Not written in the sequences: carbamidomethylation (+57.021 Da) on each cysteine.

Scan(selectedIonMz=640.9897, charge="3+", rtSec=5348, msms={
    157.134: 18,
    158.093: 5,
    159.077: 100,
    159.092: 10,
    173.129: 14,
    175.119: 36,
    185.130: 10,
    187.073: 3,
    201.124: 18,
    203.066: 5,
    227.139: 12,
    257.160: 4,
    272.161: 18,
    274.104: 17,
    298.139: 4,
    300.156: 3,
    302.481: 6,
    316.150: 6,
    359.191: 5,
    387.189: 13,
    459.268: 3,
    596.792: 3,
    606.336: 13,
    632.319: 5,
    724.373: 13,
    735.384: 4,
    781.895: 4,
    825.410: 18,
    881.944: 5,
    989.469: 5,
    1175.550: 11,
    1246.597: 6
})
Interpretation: SALSDALAWDREFGQVR
Match probability: 99%
Modifications: none
Chemical formula: C84H129N25O27
Calculated monoisotopic mass: 1919.9490 Da
Matched intensity: 96%
Bonds covered: 10 of 16
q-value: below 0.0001
Neutral mass: 1919.947 Da
What each peak is:
AL-28 internal: 157.134
y1-17: 158.093
b2: 159.077
immonium W: 159.092
LS-28 internal: 173.129
y1: 175.119
AL internal: 185.130
DA internal: 187.073
LS internal: 201.124
SD internal: 203.066
y2-17: 257.160
b3: 272.161
SDA internal: 274.104
LSD-18 internal: 298.139
DAL internal: 300.156
LSD internal: 316.150
b4: 359.191
ALSD internal: 387.189
y4: 459.268
y9(2+): 596.792
y5: 606.336
y10(2+): 632.319
y12(2+): 724.373
y6: 735.384
y13(2+): 781.895
y14(2+): 825.410
y15(2+): 881.944
y8-17: 989.469
y9-17: 1175.550
y10-17: 1246.597

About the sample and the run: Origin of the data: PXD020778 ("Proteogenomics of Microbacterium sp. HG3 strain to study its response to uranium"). Origin (species): Microbacterium sp. The sample: strain: HG3. The proteins underwent trypsin digestion. MS/MS acquired on Q Exactive HF.